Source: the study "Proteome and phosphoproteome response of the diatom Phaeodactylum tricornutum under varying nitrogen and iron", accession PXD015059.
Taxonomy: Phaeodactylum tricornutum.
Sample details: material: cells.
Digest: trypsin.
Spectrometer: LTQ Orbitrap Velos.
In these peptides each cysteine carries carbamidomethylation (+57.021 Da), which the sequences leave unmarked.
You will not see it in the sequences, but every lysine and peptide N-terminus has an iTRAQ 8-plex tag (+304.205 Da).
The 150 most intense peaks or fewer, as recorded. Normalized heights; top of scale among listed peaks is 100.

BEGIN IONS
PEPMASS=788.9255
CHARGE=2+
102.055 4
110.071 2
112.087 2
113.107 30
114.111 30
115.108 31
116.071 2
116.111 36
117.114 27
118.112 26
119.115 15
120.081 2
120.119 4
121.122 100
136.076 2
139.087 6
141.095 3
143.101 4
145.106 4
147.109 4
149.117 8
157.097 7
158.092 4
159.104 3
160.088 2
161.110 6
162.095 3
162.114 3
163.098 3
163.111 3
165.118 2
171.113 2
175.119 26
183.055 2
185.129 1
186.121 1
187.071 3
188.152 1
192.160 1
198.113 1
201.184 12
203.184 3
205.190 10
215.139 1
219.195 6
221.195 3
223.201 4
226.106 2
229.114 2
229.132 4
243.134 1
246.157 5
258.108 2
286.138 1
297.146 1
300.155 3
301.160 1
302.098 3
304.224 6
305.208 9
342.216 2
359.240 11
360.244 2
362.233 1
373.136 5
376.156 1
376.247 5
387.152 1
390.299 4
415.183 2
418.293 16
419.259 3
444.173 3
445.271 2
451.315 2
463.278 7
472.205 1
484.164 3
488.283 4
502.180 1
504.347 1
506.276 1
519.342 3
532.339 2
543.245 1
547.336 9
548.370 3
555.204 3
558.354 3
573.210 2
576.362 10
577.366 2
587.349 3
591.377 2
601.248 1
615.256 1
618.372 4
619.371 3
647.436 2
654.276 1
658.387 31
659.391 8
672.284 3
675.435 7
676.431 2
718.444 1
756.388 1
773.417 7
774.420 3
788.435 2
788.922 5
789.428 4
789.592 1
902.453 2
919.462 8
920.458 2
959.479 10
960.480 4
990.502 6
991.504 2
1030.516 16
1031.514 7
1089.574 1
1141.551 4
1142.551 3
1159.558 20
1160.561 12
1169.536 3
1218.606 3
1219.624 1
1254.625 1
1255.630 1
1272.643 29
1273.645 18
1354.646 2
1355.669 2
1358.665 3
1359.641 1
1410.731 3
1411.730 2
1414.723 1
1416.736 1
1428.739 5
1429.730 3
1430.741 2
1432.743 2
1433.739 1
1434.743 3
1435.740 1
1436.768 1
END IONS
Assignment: IEAGEDAVEIAR (confidence 0.99)
Mods: only the fixed ones
Formula: C60[13C]7H113N18[15N]O24
Calculated monoisotopic mass: 1575.8411 Da
Matched intensity: 66%
Backbone bonds with an ion: 11 of 11
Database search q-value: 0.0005
From protein: GLNA, glutamine synthase (GLNA, B7G6Q6)
Taxon: Phaeodactylum tricornutum
Neutral mass: 1575.836 Da
Order not fixed by the main ion series: none
Annotation: 175.119 = y1, 246.157 = y2, 359.240 = y3, 488.283 = y4, 587.349 = y5, 658.387 = y6, 773.417 = y7, 902.453 = y8, 959.479 = y9, 1030.516 = y10, 1159.558 = y11, 418.293 = b1, 547.336 = b2, 618.372 = b3, 919.462 = b6, 990.502 = b7, 1089.574 = b8, 1218.606 = b9, 158.092 = y1-NH3, 229.132 = y2-NH3, 342.216 = y3-NH3, 756.388 = y7-NH3, 1141.551 = y11-H2O, 390.299 = a1, 519.342 = a2, 788.922 = precursor(2+), 171.113 = internal-AV, 185.129 = internal-IA, 187.071 = internal-GE, 215.139 = internal-EI-CO, 243.134 = internal-EI, 258.108 = internal-EAG, 286.138 = internal-DAV, 300.155 = internal-AVE, 302.098 = internal-GED, 373.136 = internal-AGED, 387.152 = internal-EAGE, 415.183 = internal-EDAV, 102.055 = imm E, 112.087 = imm R-NH3, 113.107 = reporter ion, 114.111 = reporter ion, 115.108 = reporter ion, 116.111 = reporter ion, 117.114 = reporter ion, 118.112 = reporter ion, 119.115 = reporter ion, 120.119 = reporter ion, 121.122 = reporter ion, 301.160 = internal-AVE+i, 360.244 = y3+i, 659.391 = y6+i, 774.420 = y7+i, 789.428 = precursor(2+)+i, 920.458 = b6+i, 960.480 = y9+i, 991.504 = b7+i, 1031.514 = y10+i, 1142.551 = y11-H2O+i, 1160.561 = y11+i